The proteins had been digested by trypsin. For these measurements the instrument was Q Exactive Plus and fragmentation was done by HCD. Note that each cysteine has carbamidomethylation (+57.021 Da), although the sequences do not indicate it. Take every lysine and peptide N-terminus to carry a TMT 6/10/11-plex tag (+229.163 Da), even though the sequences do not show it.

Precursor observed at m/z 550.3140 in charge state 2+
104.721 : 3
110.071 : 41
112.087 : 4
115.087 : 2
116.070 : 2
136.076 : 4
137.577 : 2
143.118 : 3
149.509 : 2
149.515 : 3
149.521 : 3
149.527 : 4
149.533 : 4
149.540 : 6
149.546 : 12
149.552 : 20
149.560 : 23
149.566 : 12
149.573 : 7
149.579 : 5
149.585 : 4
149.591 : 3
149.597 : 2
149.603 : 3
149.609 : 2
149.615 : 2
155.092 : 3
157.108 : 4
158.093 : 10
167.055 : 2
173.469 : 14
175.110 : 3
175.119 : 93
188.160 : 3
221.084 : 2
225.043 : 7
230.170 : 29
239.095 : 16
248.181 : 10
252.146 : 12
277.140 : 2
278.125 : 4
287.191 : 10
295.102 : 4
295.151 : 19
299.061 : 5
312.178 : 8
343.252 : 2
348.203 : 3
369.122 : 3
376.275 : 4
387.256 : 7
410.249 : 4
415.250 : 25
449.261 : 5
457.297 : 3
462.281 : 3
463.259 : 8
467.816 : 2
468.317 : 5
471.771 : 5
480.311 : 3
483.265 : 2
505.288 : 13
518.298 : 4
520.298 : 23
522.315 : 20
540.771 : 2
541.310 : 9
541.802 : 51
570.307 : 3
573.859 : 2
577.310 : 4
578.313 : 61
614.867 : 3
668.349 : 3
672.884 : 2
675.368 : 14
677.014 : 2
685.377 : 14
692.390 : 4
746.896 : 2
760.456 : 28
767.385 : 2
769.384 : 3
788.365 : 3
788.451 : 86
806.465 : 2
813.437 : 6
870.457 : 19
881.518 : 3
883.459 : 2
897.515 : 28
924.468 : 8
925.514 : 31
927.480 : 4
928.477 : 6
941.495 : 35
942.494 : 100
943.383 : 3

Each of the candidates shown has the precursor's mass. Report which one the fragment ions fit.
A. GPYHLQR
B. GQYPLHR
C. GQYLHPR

Final answer: B, GQYPLHR. Matched b and y ions stand at 5 for A, 12 for B and 9 for C.

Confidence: high, 99%
Ion assignments: H immonium (110.071), R-NH3 immonium (112.087), Y immonium (136.076), y1-H2O (157.108), y1-NH3 (158.093), y1 (175.119), whole tag (230.170), b1 (287.191), y2-NH3 (295.151), y2 (312.178), int(PLH) (348.203), a2 (387.256), b2 (415.250), b6^2 (463.259), y4-NH3 (505.288), y4 (522.315), p-H2O^2 (541.310), p-NH3^2 (541.802), b3 (578.313), y5-NH3 (668.349), b4 (675.368), y5 (685.377), a5 (760.456), b5 (788.451), y6 (813.437), a6 (897.515), b6 (925.514)